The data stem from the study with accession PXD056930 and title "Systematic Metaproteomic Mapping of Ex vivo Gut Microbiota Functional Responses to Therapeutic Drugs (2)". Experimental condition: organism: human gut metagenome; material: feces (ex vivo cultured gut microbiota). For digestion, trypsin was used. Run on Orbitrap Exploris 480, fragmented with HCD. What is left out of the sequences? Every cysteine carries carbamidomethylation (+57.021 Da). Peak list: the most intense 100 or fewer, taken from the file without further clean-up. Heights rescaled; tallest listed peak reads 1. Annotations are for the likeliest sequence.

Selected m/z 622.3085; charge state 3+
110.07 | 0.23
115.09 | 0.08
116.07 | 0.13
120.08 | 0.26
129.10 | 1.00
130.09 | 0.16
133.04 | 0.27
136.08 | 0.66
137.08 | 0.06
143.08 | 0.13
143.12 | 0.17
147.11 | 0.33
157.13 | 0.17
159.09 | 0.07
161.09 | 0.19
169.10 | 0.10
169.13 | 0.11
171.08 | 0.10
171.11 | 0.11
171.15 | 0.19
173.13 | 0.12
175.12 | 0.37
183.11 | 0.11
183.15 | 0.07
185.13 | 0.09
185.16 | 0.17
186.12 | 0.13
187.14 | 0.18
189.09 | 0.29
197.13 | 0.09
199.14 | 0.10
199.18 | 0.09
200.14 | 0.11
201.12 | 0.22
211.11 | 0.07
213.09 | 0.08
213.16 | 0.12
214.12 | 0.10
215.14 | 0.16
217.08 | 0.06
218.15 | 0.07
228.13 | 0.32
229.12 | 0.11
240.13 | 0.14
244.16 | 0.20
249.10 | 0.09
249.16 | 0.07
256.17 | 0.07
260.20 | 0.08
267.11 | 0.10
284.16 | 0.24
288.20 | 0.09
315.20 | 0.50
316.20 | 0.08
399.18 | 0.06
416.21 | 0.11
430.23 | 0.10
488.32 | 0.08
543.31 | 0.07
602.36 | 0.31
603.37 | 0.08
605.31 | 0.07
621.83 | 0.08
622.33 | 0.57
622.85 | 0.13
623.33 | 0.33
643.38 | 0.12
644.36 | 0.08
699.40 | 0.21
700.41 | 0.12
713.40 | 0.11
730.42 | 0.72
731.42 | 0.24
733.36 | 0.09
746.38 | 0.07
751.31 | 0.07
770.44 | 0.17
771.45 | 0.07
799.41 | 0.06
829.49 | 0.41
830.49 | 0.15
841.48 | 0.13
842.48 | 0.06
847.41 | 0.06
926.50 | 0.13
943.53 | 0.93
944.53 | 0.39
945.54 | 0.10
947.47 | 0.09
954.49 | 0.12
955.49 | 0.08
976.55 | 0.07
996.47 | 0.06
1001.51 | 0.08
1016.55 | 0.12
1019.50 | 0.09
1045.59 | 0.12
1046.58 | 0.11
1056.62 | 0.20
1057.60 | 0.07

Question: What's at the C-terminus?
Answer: Lysine, i.e. K.

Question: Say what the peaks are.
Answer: y1 +K 147.11, y2 +A 218.15, y3 +P 315.20, y4 +D 430.23, y5 +I 543.31, y7 +GV 699.40, y8 +A 770.44, y9 +A 841.48, y10 +C 1001.51, b2 +TD 217.08, y1-H2O 129.10, y1-NH3 130.09, y2-H2O 200.14, y2-NH3 201.12, a2 189.09, int(AGV) 228.13, immonium C(cam) 133.04, immonium Y 136.08, immonium Y+i 137.08, y3+i 316.20, y7+i 700.41, y8+i 771.45, y9+i 842.48

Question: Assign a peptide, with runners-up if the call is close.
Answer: TDKYENLCAAGVIDPAK
How sure: 99%
Could also be: n/a

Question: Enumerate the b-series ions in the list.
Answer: b2.

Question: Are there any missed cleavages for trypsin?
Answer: The chain stayed uncut after K3, which makes 1.